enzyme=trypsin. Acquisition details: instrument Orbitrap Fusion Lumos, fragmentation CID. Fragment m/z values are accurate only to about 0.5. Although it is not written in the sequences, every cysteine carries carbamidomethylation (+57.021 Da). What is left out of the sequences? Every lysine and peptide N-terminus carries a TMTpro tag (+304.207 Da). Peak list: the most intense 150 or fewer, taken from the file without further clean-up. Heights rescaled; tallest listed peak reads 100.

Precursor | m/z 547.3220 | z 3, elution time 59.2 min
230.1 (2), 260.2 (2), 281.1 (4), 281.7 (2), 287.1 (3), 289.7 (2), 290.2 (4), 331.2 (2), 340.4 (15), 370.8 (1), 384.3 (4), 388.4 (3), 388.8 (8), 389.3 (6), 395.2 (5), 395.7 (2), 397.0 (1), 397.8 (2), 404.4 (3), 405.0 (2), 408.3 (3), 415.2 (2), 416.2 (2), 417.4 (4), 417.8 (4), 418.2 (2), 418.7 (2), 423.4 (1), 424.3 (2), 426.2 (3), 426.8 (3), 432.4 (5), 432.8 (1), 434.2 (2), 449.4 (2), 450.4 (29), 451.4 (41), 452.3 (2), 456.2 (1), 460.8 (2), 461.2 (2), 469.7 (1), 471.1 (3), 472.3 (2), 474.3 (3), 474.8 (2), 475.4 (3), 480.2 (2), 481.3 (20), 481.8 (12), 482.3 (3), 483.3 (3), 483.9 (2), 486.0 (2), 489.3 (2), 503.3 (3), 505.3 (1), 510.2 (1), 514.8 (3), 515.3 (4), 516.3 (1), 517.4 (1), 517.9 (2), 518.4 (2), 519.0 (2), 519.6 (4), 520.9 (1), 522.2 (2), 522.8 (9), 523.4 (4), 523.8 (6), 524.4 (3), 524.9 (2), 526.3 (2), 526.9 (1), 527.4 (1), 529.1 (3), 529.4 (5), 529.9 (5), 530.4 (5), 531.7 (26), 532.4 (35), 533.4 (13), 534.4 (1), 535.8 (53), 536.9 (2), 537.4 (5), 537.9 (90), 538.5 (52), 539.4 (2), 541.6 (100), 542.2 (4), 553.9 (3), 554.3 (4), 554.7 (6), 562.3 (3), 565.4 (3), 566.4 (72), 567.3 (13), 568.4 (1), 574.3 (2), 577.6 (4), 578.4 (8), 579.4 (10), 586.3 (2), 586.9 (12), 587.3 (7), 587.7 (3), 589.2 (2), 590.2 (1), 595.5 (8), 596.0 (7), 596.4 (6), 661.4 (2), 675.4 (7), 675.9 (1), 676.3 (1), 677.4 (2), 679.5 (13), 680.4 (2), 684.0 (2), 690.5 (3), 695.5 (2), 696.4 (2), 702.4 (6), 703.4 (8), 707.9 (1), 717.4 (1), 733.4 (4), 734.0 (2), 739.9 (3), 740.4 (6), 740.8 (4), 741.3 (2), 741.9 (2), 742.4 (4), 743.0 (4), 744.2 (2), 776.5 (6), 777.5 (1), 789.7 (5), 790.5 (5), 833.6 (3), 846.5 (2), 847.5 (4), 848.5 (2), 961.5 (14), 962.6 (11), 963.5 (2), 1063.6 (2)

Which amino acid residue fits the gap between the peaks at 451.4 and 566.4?
Gap 115.0: aspartate (D), residue mass 115.0.

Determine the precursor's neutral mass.
Mass (neutral) 1638.944 Da, computed as (m/z − 1.00728) × 3.

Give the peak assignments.
y3^2 at 340.4 | y1 at 451.4 | y1 iso1 at 452.3 | b6^2 at 481.3 | b7^2 at 537.9 | prec-H2O^3 at 541.6 | b2 at 562.3 | y2 at 566.4 | y2 iso1 at 567.3 | b8^2 at 595.5 | b3 at 675.4 | y3 at 679.5 | y3 iso1 at 680.4 | b4 at 776.5 | b4 iso1 at 777.5 | b5 at 833.6 | b6 at 961.5

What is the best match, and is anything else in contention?
1. EQITGQIDK [confident]

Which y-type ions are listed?
y1, y2 and y3.

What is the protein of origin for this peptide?
E3 ubiquitin-protein ligase RBBP6 (RBBP6, Q7Z6E9), residues 1601 to 1609.

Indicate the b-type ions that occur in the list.
b2, b3, b4, b5, b6, b7 and b8.